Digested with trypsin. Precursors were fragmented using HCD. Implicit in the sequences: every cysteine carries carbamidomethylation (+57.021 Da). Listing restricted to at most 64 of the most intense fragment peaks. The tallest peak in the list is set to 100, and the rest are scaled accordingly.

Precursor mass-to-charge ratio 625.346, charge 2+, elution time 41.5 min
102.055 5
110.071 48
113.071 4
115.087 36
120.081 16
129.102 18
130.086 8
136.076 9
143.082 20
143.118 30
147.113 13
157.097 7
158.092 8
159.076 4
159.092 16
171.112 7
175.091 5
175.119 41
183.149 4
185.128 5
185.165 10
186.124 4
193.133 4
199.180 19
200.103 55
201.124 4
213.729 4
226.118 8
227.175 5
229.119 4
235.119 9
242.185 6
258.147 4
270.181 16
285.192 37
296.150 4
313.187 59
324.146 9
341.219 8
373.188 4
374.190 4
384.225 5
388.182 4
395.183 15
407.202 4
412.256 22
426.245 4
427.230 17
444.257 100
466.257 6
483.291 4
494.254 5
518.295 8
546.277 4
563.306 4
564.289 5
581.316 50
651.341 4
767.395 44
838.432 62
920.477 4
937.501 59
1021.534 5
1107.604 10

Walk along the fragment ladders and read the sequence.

The precursor at m/z 625.346, charge 2+, has a neutral mass of 1248.677 Da.

y ions read from the C-terminal end; the starting point is water plus a proton (19.018):
y1 175.119: +156.101 = R
y? 444.257: +269.138 = a gap (residues unknown)
y? 581.316: +137.059 = H
y? 767.395: +186.079 = W
y? 838.432: +71.037 = A
y? 937.501: +99.069 = V
y? 1107.604: +170.103 = tentatively A + V, or G + L/I, order unknown
MH+ exceeds the last y ion by 142.08, corresponding to perhaps A + A

b series, read from the N-terminus, starting from a proton (1.007):
b? 143.082: +142.075 = perhaps A + A
b? 200.103: +57.021 = G
b? 313.187: +113.084 = L/I
b? 412.256: +99.069 = V
b? 483.291: +71.035 = A

Putting the steps together: {142.075}GLVAWH{269.138}R. This is not a full sequence. Each L may be isoleucine.

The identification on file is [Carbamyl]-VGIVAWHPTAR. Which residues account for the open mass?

Gap 142.075 -> [Carbamyl]-V (142.074)
Gap 269.138 -> PTA (269.138)
Peptide mass: 1248.673 Da (calculated).

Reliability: secure, 99%
Labelled peaks: 110.071 is imm H; 115.087 is a1+; 143.082 is b1+; 143.118 is int GI-CO; 158.092 is y1-NH3+; 159.092 is imm W; 171.112 is int GI; 175.119 is y1+; 200.103 is b2+; 235.119 is int HP; 270.181 is int GIV; 285.192 is a3+; 296.150 is int WH-CO; 313.187 is b3+; 324.146 is int WH; 341.219 is int GIVA; 395.183 is int AWH; 407.202 is int HPTA; 412.256 is b4+; 426.245 is y4-H2O+; 427.230 is y4-NH3+; 444.257 is y4+; 483.291 is b5+; 494.254 is int VAWH; 563.306 is y5-H2O+; 564.289 is y5-NH3+; 581.316 is y5+; 767.395 is y6+; 838.432 is y7+; 920.477 is y8-NH3+; 937.501 is y8+; 1107.604 is y10+